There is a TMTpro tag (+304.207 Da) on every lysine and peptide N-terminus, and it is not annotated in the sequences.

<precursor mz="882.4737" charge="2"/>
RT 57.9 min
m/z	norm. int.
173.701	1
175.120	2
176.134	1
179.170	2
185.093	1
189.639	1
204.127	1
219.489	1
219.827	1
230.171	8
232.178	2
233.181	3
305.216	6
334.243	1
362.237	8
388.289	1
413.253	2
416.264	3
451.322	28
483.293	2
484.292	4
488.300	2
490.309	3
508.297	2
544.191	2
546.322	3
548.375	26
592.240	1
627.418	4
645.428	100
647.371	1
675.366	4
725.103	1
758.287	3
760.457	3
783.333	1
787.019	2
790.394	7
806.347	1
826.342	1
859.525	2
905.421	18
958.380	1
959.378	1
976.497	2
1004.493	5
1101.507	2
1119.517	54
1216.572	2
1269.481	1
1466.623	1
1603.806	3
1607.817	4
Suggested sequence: GPSEDDVDPPK
Posterior probability: 99%
PTMs: only the fixed ones
Monoisotopic mass: 1762.9234 Da
Matched intensity: 80%
Cleavages seen: 9 of 10
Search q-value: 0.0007
Residues the ladder does not order: P2-S3
Peak identities: 645.428 [y3] | 1119.517 [b8] | 451.322 [y1] | 548.375 [y2] | 905.421 [b6] | 362.237 [b1] | 790.394 [b5] | 305.216 [whole tag] | 1004.493 [b7] | 675.366 [b4] | 627.418 [y3-H2O] | 760.457 [y4] | 546.322 [b3] | 1101.507 [b8-H2O] | 976.497 [a7] | 544.191 [internal PSEDD] | 859.525 [y5] | 1216.572 [b9] | 334.243 [a1] | 185.093 [internal PS] | 647.371 [a4]

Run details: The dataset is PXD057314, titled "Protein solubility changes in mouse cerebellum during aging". Sample: Mus musculus. Sample conditions: run type: fraction series; material: cerebellum; fraction: 30. Protease for the digest: trypsin. How were the spectra acquired? On Orbitrap Exploris 480, using HCD.